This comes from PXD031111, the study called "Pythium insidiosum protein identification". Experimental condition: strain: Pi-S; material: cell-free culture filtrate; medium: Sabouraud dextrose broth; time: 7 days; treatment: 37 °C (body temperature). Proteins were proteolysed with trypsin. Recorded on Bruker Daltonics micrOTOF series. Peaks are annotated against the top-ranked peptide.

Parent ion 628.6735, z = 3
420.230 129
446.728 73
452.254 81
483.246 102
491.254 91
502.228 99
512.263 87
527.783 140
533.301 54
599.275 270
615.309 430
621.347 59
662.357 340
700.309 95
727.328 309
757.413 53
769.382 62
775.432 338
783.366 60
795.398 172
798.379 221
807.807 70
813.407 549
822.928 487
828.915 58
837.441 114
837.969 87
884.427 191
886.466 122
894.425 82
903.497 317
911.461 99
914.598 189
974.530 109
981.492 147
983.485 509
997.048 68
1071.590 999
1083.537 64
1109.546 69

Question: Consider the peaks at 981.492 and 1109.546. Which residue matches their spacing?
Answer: A gap of 128.054 fits glutamine (Q), residue mass 128.059.

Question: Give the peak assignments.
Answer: y3 +IC[Carbamidomethyl]K 420.230 | y5 +EI 662.357 | y6 +L 775.432 | y7 +Q 903.497 | y8 +A 974.530 | y9 +P 1071.590 | y15^2+ 837.441 | b5 452.254 | b6 +Y 615.309 | b8 +PT 813.407 | b10 +PA 981.492 | b11 +Q 1109.546 | y6-18 757.413 | y7-17 886.466 | y9-17^2+ 527.783 | y15-17^2+ 828.915 | b8-18 795.398 | int. PPSGY 502.228

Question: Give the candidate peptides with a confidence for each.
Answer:
1. LPPSGYPTPAQLEIIC[Carbamidomethyl]K [confident]

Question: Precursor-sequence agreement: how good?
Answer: From the calculated m/z, 628.6694, an error of +6.6 ppm follows.